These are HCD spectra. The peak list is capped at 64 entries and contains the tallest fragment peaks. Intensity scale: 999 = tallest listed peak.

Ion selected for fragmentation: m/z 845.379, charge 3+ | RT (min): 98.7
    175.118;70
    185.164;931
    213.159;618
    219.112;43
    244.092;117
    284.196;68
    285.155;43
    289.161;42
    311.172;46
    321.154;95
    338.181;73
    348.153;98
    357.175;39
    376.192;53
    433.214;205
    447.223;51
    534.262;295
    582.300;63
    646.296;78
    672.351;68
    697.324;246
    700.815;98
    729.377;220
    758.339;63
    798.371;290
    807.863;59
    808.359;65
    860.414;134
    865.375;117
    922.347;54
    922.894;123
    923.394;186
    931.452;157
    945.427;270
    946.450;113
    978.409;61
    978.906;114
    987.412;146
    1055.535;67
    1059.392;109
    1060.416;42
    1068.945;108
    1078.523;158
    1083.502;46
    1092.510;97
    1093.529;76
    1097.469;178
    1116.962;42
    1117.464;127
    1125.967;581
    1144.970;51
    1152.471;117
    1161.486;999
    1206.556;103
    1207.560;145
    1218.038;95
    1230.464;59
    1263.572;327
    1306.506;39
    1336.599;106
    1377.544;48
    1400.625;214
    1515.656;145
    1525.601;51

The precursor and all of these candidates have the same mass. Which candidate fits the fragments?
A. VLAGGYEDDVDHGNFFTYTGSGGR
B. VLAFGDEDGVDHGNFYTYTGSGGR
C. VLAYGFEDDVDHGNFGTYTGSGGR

A, i.e. VLAGGYEDDVDHGNFFTYTGSGGR.

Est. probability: 99%
Interpreted peaks: 175.118 -> y1, 185.164 -> a2, 213.159 -> b2, 284.196 -> b3, 289.161 -> y3, 376.192 -> y4, 433.214 -> y5, 534.262 -> y6, 697.324 -> y7, 700.815 -> y13^2, 758.339 -> y14^2, 798.371 -> y8, 807.863 -> y15^2, 808.359 -> y15^2 iso1, 865.375 -> y16^2, 922.894 -> y17^2, 923.394 -> y17^2 iso1, 978.409 -> y18-H2O^2, 978.906 -> y18-NH3^2, 987.412 -> y18^2, 1068.945 -> y19^2, 1092.510 -> y10, 1116.962 -> y21-H2O^2, 1125.967 -> y21^2, 1152.471 -> y22-H2O^2, 1161.486 -> y22^2, 1206.556 -> y11, 1207.560 -> y11 iso1, 1218.038 -> y23^2, 1263.572 -> y12, 1400.625 -> y13, 1515.656 -> y14